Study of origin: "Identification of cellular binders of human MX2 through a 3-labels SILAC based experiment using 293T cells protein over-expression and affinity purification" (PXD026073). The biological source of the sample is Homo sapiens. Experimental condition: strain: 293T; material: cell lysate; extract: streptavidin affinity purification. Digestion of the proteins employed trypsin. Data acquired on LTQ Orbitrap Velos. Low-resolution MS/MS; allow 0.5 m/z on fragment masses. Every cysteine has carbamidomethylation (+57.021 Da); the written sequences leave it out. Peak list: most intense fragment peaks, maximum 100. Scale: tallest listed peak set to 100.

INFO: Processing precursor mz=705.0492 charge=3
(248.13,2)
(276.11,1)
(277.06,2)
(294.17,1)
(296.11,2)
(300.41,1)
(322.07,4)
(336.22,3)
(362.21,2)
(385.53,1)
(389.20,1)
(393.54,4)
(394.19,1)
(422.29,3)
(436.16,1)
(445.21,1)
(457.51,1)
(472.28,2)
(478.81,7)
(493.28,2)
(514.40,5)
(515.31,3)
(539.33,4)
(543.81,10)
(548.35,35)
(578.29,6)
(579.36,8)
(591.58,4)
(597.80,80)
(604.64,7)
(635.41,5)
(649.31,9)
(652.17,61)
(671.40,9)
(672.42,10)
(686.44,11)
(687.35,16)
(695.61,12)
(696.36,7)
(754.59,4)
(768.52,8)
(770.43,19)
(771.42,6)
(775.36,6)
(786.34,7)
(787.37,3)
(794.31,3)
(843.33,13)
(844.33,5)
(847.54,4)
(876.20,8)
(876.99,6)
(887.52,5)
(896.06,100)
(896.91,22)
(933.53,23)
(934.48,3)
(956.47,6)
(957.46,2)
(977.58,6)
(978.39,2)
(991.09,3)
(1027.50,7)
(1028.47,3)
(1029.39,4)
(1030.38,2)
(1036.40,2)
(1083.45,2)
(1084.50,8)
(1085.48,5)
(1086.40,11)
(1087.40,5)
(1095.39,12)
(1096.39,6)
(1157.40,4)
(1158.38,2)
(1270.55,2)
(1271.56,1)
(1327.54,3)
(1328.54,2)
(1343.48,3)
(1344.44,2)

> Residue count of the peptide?
Residues: 19.

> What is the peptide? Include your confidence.
1. R[+6.0201]IPVQAVWAGWGHASENPK[+4.0251] (0.99)

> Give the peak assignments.
276.11 -> b2, 336.22 -> b6²⁺, 362.21 -> y3, 472.28 -> b4, 514.40 -> b9²⁺, 543.81 -> y10²⁺, 548.35 -> y15³⁺, 578.29 -> y5, 579.36 -> y11²⁺, 649.31 -> y6, 671.40 -> b6, 672.42 -> y12²⁺, 768.52 -> b14²⁺, 770.43 -> b7, 771.42 -> b7+i, 786.34 -> y7, 787.37 -> y7+i, 843.33 -> y8, 844.33 -> y8+i, 933.53 -> b17²⁺, 956.47 -> b8, 957.46 -> b8+i, 1027.50 -> b9, 1028.47 -> b9+i, 1029.39 -> y9, 1030.38 -> y9+i, 1084.50 -> b10, 1085.48 -> b10+i, 1086.40 -> y10, 1087.40 -> y10+i, 1157.40 -> y11, 1158.38 -> y11+i, 1270.55 -> b11, 1271.56 -> b11+i, 1343.48 -> y12, 1344.44 -> y12+i

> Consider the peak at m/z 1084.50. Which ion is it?
m/z 1084.50 corresponds to b10, i.e. the first 10 residues (RIPVQAVWAG), charge 1+.